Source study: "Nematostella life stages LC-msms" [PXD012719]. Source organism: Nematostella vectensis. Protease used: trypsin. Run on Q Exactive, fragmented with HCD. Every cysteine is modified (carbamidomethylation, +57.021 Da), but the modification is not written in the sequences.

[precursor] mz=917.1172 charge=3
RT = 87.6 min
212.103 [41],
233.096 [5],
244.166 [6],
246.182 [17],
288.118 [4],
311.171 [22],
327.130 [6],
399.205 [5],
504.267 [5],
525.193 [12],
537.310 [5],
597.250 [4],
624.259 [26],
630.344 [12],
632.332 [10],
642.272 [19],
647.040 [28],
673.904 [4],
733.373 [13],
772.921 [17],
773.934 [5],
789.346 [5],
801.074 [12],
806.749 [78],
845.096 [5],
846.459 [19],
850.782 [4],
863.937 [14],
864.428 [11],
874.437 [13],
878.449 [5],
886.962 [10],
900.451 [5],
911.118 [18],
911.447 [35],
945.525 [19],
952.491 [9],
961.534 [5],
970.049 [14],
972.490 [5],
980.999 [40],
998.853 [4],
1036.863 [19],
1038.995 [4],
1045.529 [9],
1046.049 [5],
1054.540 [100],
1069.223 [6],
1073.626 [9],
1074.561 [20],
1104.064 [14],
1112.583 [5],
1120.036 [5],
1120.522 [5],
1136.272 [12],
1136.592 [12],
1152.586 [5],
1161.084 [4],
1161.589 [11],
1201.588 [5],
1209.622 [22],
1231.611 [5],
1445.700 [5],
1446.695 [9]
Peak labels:
y2 +VK	246.182
y4 +EE	504.267
y5 +Q	632.332
y6 +T	733.373
y7 +L	846.459
y8 +V	945.525
y9 +K	1073.626
y9++	537.310
y13++	772.921
y15++ +ID	886.962
y16++ +M	952.491
y17++ +G	980.999
y18++ +F	1054.540
y19++ +V	1104.064
y20++ +N	1161.084
y21++ +P	1209.622
y21+++	806.749
y22+++ +D	845.096
b6	642.272
b7 +F	789.346
y15-NH3++	878.449
y17-NH3++	972.490
y18-H2O++	1045.529
y20-NH3++	1152.586
b5-H2O	525.193
b6-H2O	624.259
precursor-H2O+++	911.118
precursor-NH3+++	911.447
int PN	212.103
int PNV	311.171
int DPN	327.130
y20++ isotope	1161.589
ID: ESDPNVFGMIDKNNDKVLTQEEVK
Estimated confidence: near certain
Modified residues: none | Mass error: +0.8 ppm | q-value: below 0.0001 | Taxon: Nematostella vectensis | Residues the ladder does not order: E1-S2, I10-D11, K12-D15, V23-K24